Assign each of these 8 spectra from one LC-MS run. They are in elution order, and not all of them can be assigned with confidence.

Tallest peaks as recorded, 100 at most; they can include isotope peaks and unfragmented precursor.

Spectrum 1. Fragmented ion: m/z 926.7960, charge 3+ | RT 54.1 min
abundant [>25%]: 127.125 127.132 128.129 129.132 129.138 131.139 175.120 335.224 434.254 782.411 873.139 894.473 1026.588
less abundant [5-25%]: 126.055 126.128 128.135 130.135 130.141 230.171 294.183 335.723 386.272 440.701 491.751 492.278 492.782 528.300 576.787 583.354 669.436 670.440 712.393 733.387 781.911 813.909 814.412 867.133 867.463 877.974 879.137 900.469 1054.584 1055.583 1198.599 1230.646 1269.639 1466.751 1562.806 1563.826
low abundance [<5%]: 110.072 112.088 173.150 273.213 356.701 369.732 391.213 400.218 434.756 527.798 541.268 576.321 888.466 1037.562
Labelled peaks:
y1 +R: 175.120
y3 +K[TMT6plex]H: 669.436
y3 2+: 335.224
y12 2+: 813.909
b1 +[TMT6plex]-R: 386.272
b7 2+: 541.268
b8 2+ +A: 576.787
y8-CH4SO: 1198.599
y9-CH4SO: 1269.639
y12-CH4SO 2+: 781.911
b3-H3PO4: 583.354
b4-H3PO4: 712.393
b4-H3PO4 2+: 356.701
b5-H3PO4 2+: 400.218
b7-H3PO4 2+: 492.278
b8-H3PO4: 1054.584
b8-H3PO4 2+: 527.798
b9-H3PO4 2+: 576.321
internal PPV: 294.183
imm. H: 110.072
imm. R-NH3: 112.088
tag ion: 230.171
reporter: 126.128
reporter: 127.125
reporter: 127.132
reporter: 128.129
reporter: 128.135
reporter: 129.132
reporter: 129.138
reporter: 130.135
reporter: 130.141
reporter: 131.139
y3 2+ iso1: 335.723
b7-H3PO4 2+ iso1: 492.782
y3 iso1: 670.440
y12-CH4SO 2+ iso1: 782.411
y12 2+ iso1: 814.412
b8-H3PO4 iso1: 1055.583
Peptide matches:
1. [TMT6plex]-RQS[Phospho]ESIAAPPVASEDM[Oxidation]DK[TMT6plex]HR	0.85
2. something unlisted	0.15
Modified residues: a TMT 6/10/11-plex tag on the N-terminus, phosphorylation on S3, oxidation on M16 and a TMT 6/10/11-plex tag on K18; Chemical formula: C107[13C]8H191N32[15N]2O41PS; Calculated mass: 2777.3573 Da; Share of listed intensity explained: 64%; Protein match: DmX-like protein 2 (Dmxl2, Q8BPN8); Protein's organism: Mus musculus

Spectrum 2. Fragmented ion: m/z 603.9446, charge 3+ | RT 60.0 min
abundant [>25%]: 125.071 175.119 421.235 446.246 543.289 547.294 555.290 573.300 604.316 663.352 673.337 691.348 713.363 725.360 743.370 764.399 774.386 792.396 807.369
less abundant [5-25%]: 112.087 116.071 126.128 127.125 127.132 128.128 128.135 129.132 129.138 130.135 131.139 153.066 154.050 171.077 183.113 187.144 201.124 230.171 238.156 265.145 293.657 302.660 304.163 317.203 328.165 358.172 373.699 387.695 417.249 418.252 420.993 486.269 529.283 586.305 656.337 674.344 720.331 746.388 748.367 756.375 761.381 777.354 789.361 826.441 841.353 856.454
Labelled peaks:
y1 +R: 175.119
y2 +E: 304.163
y3 +L: 417.249
b1 +[TMT6plex]-S: 317.203
b2 +E: 446.246
b3 +T: 547.294
b5 +GS: 691.348
b6 +T: 792.396
y4-H3PO4: 486.269
y5-H3PO4: 573.300
y6-H3PO4: 720.331
y7-H3PO4: 807.369
y7-CH4SO: 841.353
b3-H2O: 529.283
b4-H2O: 586.305
b5-H2O: 673.337
b6-H2O: 774.386
a5: 663.352
a6: 764.399
internal IS-H2O: 183.113
internal IS: 201.124
imm. R-NH3: 112.087
tag ion: 230.171
reporter: 126.128
reporter: 127.125
reporter: 127.132
reporter: 128.128
reporter: 128.135
reporter: 129.132
reporter: 129.138
reporter: 130.135
reporter: 131.139
b5-H2O iso1: 674.344
Peptide matches:
1. [TMT6plex]-SETGSTISM[Oxidation]SS[Phospho]LER	0.90
2. [TMT6plex]-SETGSTISM[Oxidation]S[Phospho]SLER	0.05
Positional isomers that this scan does not fully resolve.
Modified residues: a TMT 6/10/11-plex tag on the N-terminus, oxidation on M9 and phosphorylation on S11; Chemical formula: C66[13C]4H122N18[15N]O32PS; Calculated mass: 1808.8066 Da; Share of listed intensity explained: 58%

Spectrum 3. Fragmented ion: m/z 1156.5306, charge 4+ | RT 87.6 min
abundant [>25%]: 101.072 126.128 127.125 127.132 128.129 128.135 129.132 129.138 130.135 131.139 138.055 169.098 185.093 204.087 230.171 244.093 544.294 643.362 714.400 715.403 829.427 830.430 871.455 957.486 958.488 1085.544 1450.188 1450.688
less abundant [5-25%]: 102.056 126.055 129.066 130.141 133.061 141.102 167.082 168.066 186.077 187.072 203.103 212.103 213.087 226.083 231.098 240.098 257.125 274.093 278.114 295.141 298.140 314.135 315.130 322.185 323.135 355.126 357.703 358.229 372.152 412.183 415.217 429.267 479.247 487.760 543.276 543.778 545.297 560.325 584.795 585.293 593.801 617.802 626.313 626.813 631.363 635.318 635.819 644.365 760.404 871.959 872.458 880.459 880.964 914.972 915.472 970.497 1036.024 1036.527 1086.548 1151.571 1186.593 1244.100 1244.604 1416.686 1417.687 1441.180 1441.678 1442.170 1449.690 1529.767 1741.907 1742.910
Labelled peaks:
b1 +[TMT6plex]-Q: 358.229
b2 +A: 429.267
b3 +D: 544.294
b4 +V: 643.362
b5 +A: 714.400
b6 +D: 829.427
b7 +Q: 957.486
b8 +Q: 1085.544
b9 +T: 1186.593
b11 +TE: 1416.686
b12 +L: 1529.767
y3-H3PO4: 560.325
y4-H3PO4: 631.363
y5-H3PO4: 760.404
y12-H3PO4 2+: 880.459
internal PAE: 298.140
internal ADQ: 315.130
internal DQQ: 372.152
internal PAEN: 412.183
imm. Q: 101.072
imm. E: 102.056
tag ion: 230.171
reporter: 126.128
reporter: 127.125
reporter: 127.132
reporter: 128.129
reporter: 128.135
reporter: 129.132
reporter: 129.138
reporter: 130.135
reporter: 130.141
reporter: 131.139
b3 iso1: 545.297
b4 iso1: 644.365
b5 iso1: 715.403
b6 iso1: 830.430
y12-H3PO4 2+ iso1: 880.964
b7 iso1: 958.488
b8 iso1: 1086.548
b11 iso1: 1417.687
Peptide matches:
1. [TMT6plex]-QADVADQQTTELPAENGETENQS[Phospho]PASEEEK[TMT6plex]EAK[TMT6plex]S[Phospho]D	0.85
2. [TMT6plex]-QADVADQQTTELPAENGET[Phospho]ENQSPASEEEK[TMT6plex]EAK[TMT6plex]S[Phospho]D	0.05
3. [TMT6plex]-QADVADQQTTELPAENGETENQSPAS[Phospho]EEEK[TMT6plex]EAK[TMT6plex]S[Phospho]D	0.05
Positional isomers that this scan does not fully resolve.
Modified residues: a TMT 6/10/11-plex tag on the N-terminus, phosphorylation on S23, a TMT 6/10/11-plex tag on K30, a TMT 6/10/11-plex tag on K33 and phosphorylation on S34; Chemical formula: C175[13C]12H301N46[15N]3O82P2; Calculated mass: 4622.0678 Da; Share of listed intensity explained: 59%; Protein match: Non-histone chromosomal protein HMG-14 (Hmgn1, P18608); Protein's organism: Mus musculus

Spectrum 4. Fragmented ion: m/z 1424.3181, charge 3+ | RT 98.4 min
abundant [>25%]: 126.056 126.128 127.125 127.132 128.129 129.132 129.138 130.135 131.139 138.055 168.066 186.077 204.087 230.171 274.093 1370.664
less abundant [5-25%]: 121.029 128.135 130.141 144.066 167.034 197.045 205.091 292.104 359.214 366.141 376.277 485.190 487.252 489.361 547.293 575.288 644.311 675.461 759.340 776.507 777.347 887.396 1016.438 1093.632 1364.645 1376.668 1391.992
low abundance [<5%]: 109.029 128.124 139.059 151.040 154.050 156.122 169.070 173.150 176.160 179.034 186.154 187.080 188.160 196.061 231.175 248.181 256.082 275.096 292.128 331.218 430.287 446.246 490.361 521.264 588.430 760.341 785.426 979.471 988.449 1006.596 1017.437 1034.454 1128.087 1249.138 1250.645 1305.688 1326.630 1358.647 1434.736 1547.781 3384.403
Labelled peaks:
y1 +K[TMT6plex]: 376.277
y2 +L: 489.361
y3 +V: 588.430
y4 +S: 675.461
y5 +T: 776.507
y7 +TE: 1006.596
y8 +S: 1093.632
y16 2+: 1128.087
b1 +[TMT6plex]-E: 359.214
b2 +S: 446.246
b3 +E: 575.288
b5 +SD: 777.347
b7 +QE: 1034.454
b4-H2O: 644.311
b5-H2O: 759.340
b6-H2O: 887.396
b7-H2O: 1016.438
a1: 331.218
a3: 547.293
internal EPEE: 485.190
tag ion: 230.171
reporter: 126.128
reporter: 127.125
reporter: 127.132
reporter: 128.124
reporter: 128.129
reporter: 128.135
reporter: 129.132
reporter: 129.138
reporter: 130.135
reporter: 130.141
reporter: 131.139
tag ion iso1: 231.175
y2 iso1: 490.361
b5-H2O iso1: 760.341
b7-H2O iso1: 1017.437
Peptide matches:
1. [TMT6plex]-ESESDQEPEEEIGM[Oxidation]T[Phospho]SEK[TMT6plex]NDETESTETSVLK[TMT6plex]	0.55
2. [TMT6plex]-ESESDQEPEEEIGM[Oxidation]TSEK[TMT6plex]NDET[Phospho]ESTETSVLK[TMT6plex]	0.15
3. [TMT6plex]-ESESDQEPEEEIGM[Oxidation]TS[Phospho]EK[TMT6plex]NDETESTETSVLK[TMT6plex]	0.10
4. something unlisted	0.20
Positional isomers that this scan does not fully resolve.
Protein match: Ankyrin-2 (Ank2, Q8C8R3); Protein's organism: Mus musculus

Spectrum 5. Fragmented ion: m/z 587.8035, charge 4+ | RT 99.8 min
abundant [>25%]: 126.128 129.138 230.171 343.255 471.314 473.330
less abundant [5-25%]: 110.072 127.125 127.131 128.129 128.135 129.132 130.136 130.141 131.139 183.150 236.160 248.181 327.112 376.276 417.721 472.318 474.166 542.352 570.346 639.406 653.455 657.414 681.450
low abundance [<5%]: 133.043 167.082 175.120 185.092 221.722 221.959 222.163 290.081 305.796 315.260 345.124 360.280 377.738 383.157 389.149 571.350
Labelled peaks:
y1 +K[TMT6plex]: 376.276
y2 +P: 473.330
y5 2+ +PPS[Phospho]: 417.721
b1 +[TMT6plex]-L: 343.255
b2 +Q: 471.314
b4 +PL: 681.450
y3-H3PO4: 542.352
y4-H3PO4: 639.406
a1: 315.260
a4: 653.455
internal PS-H2O: 167.082
internal PS: 185.092
internal C[Carbamidomethyl]E: 290.081
internal PSC[Carbamidomethyl]-H2O: 327.112
internal PSC[Carbamidomethyl]: 345.124
internal C[Carbamidomethyl]EV: 389.149
internal PSC[Carbamidomethyl]E: 474.166
imm. C(cam): 133.043
tag ion: 230.171
reporter: 126.128
reporter: 127.125
reporter: 127.131
reporter: 128.129
reporter: 128.135
reporter: 129.132
reporter: 129.138
reporter: 130.136
reporter: 130.141
reporter: 131.139
b2 iso1: 472.318
Peptide matches:
1. [TMT6plex]-LQPLPSC[Carbamidomethyl]EVC[Carbamidomethyl]TPPS[Phospho]PK[TMT6plex]	0.45
2. [TMT6plex]-LQPLPSC[Carbamidomethyl]EVC[Carbamidomethyl]T[Phospho]PPSPK[TMT6plex]	0.45
3. [TMT6plex]-LQPLPS[Phospho]C[Carbamidomethyl]EVC[Carbamidomethyl]TPPSPK[TMT6plex]	0.10
Positional isomers that this scan does not fully resolve.
Protein match: Regulator of G-protein signaling 19 (Rgs19, Q9CX84); Protein's organism: Mus musculus

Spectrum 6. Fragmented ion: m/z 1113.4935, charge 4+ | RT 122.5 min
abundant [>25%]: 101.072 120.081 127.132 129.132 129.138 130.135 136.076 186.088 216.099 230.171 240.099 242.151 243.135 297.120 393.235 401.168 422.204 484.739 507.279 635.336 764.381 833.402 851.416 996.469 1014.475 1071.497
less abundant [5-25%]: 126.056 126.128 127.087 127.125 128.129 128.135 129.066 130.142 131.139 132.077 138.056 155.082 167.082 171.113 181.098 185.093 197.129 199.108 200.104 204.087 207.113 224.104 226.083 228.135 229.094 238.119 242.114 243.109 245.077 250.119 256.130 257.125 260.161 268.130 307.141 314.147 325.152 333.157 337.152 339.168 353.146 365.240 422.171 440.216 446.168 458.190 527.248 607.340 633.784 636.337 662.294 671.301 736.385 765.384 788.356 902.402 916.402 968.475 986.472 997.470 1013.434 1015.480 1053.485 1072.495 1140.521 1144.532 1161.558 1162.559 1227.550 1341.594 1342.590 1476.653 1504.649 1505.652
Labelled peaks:
y2 +QI: 260.161
y11: 1161.558
b1 +[TMT6plex]-Y: 393.235
b2 +N: 507.279
b3 +Q: 635.336
b4 +E: 764.381
b5 +S: 851.416
b6 +Y: 1014.475
b7 +G: 1071.497
y2-H2O: 242.151
y2-NH3: 243.135
y11-NH3: 1144.532
b5-H2O: 833.402
b6-H2O: 996.469
b7-H2O: 1053.485
b8-H2O: 1140.521
b9-H3PO4: 1227.550
b11-H3PO4: 1341.594
b12-H3PO4: 1504.649
a1: 365.240
a3: 607.340
a4: 736.385
internal PSG-H2O: 224.104
internal GPT-H2O: 238.119
internal PSG: 242.114
internal GPT: 256.130
internal QAN: 314.147
internal FGQ: 333.157
internal PSGP: 339.168
internal PTSD: 401.168
internal PSGPT: 440.216
internal PSGPTS: 527.248
imm. Q: 101.072
imm. F: 120.081
imm. Y: 136.076
tag ion: 230.171
reporter: 126.128
reporter: 127.125
reporter: 127.132
reporter: 128.129
reporter: 128.135
reporter: 129.132
reporter: 129.138
reporter: 130.135
reporter: 130.142
reporter: 131.139
b3 iso1: 636.337
b4 iso1: 765.384
b6-H2O iso1: 997.470
b6 iso1: 1015.480
b7 iso1: 1072.495
y11 iso1: 1162.559
b11-H3PO4 iso1: 1342.590
b12-H3PO4 iso1: 1505.652
Peptide matches:
1. [TMT6plex]-YNQESYGSS[Phospho]GGYSQQANLGPTSDEFGQQPSGPTSFNNQI	0.45
2. [TMT6plex]-YNQESYGS[Phospho]SGGYSQQANLGPTSDEFGQQPSGPTSFNNQI	0.40
3. something unlisted	0.15
Positional isomers that this scan does not fully resolve.
Protein match: Synaptoporin (Synpr, Q8BGN8); Protein's organism: Mus musculus

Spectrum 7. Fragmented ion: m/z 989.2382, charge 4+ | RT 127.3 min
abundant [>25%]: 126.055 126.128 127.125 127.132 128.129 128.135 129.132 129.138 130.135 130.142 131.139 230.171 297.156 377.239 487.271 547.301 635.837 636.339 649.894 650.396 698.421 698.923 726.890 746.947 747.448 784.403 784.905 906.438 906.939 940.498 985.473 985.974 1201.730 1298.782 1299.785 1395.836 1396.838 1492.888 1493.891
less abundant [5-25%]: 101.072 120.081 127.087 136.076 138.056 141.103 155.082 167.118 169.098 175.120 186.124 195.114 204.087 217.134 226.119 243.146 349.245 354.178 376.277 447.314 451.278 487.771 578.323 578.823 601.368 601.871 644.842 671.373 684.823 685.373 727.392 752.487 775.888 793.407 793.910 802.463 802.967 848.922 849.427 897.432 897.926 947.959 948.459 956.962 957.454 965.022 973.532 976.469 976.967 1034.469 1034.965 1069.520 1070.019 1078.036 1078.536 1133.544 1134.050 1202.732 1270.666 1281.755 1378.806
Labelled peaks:
y1 +R: 175.120
y5: 547.301
y9: 1201.730
y9 2+: 601.368
y10 +P: 1298.782
y10 2+: 649.894
y11 +P: 1395.836
y11 2+: 698.421
y12 +P: 1492.888
y12 2+: 746.947
b1 +[TMT6plex]-F: 377.239
b6: 973.532
b6 2+: 487.271
b9 2+ +LS[Phospho]D: 684.823
y10-NH3: 1281.755
y11-NH3: 1378.806
y13-NH3 2+: 802.463
b8-H3PO4 2+: 578.323
b9-H3PO4: 1270.666
b9-H3PO4 2+: 635.837
b10-H3PO4 2+: 685.373
b16-H3PO4 2+: 1034.469
a1: 349.245
internal GP-CO: 127.087
internal PA-CO: 141.103
internal GP: 155.082
internal PP-CO: 167.118
internal PA: 169.098
internal PP: 195.114
internal QP: 226.119
internal PAQ: 297.156
internal GPAQ: 354.178
internal PPSK[TMT6plex]L: 752.487
imm. Q: 101.072
imm. F: 120.081
tag ion: 230.171
reporter: 126.128
reporter: 127.125
reporter: 127.132
reporter: 128.129
reporter: 128.135
reporter: 129.132
reporter: 129.138
reporter: 130.135
reporter: 130.142
reporter: 131.139
b6 2+ iso1: 487.771
b8-H3PO4 2+ iso1: 578.823
y9 2+ iso1: 601.871
b9-H3PO4 2+ iso1: 636.339
y10 2+ iso1: 650.396
y11 2+ iso1: 698.923
y12 2+ iso1: 747.448
y13-NH3 2+ iso1: 802.967
b16-H3PO4 2+ iso1: 1034.965
y9 iso1: 1202.732
y10 iso1: 1299.785
y11 iso1: 1396.838
y12 iso1: 1493.891
Peptide matches:
1. [TMT6plex]-FPVREDLS[Phospho]DVT[Phospho]DEDTGPAQPPPPSK[TMT6plex]LPGAFR	0.50
2. [TMT6plex]-FPVREDLS[Phospho]DVTDEDT[Phospho]GPAQPPPPSK[TMT6plex]LPGAFR	0.50
Positional isomers that this scan does not fully resolve.
Protein match: Rab-like protein 6 (Rabl6, Q5U3K5); Protein's organism: Mus musculus

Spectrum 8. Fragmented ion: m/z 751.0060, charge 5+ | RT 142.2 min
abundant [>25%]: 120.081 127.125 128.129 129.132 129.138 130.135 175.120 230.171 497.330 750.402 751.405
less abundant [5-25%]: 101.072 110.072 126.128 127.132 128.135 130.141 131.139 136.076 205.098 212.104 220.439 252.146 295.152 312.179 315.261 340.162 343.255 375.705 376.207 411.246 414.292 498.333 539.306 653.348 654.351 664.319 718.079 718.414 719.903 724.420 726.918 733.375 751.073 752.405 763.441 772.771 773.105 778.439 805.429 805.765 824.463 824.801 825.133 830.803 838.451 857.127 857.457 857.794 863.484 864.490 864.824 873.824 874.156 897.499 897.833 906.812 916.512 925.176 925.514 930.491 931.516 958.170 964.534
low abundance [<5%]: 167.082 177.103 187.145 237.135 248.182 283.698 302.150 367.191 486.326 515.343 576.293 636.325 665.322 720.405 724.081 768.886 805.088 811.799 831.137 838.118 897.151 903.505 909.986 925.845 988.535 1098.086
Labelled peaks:
y1 +R: 175.120
y2 +H: 312.179
y3 +V: 411.246
y4 +Q: 539.306
y5 +N: 653.348
y6 2+ +P: 375.705
y7 +L: 863.484
y8 +T: 964.534
b1 +[TMT6plex]-L: 343.255
b2 +A: 414.292
b9 2+: 768.886
b14 3+: 805.088
b15 3+ +V: 838.118
b16 3+ +G: 857.127
y2-NH3: 295.152
y5-NH3: 636.325
y6-NH3: 733.375
y6-NH3 2+: 367.191
b3-H3PO4: 497.330
b6-H3PO4: 838.451
b9-H3PO4 2+: 719.903
a1: 315.261
internal GF-CO: 177.103
internal GF: 205.098
internal PN: 212.104
internal VH: 237.135
internal PNQ: 340.162
internal K[TMT6plex]Q: 486.326
internal PNQVH: 576.293
imm. Q: 101.072
imm. H: 110.072
imm. F: 120.081
imm. Y: 136.076
tag ion: 230.171
reporter: 126.128
reporter: 127.125
reporter: 127.132
reporter: 128.129
reporter: 128.135
reporter: 129.132
reporter: 129.138
reporter: 130.135
reporter: 130.141
reporter: 131.139
y6 2+ iso1: 376.207
b3-H3PO4 iso1: 498.333
y5 iso1: 654.351
b9-H3PO4 2+ iso1: 720.405
b16 3+ iso1: 857.457
b16 3+ iso2: 857.794
Peptide matches:
1. [TMT6plex]-LAT[Phospho]PEDK[TMT6plex]QDIDK[TMT6plex]QYVGFATLPNQVHR	0.98
Modified residues: a TMT 6/10/11-plex tag on the N-terminus, phosphorylation on T3, a TMT 6/10/11-plex tag on K7 and a TMT 6/10/11-plex tag on K12; Chemical formula: C156[13C]12H268N40[15N]3O51P; Calculated mass: 3749.9751 Da; Share of listed intensity explained: 59%; Protein match: Septin-5 (Septin5, Q9Z2Q6); Protein's organism: Mus musculus

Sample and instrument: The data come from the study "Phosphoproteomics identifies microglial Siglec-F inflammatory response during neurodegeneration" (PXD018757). Derived from Mus musculus. Phosphoproteomics of mouse models of neurodegeneration (CK-p25, 5XFAD, Tau P301S) in hippocampus and cortex, compared with wild-type or control mice. TMT-multiplexed peptides were enriched for phosphotyrosine, MAPK/CDK substrate motifs or global phosphopeptides. The sample: method: TMT labelled, phosphopeptide enrichment, LC-MS/MS. Proteins were digested with trypsin. The peptide ions were fragmented by HCD.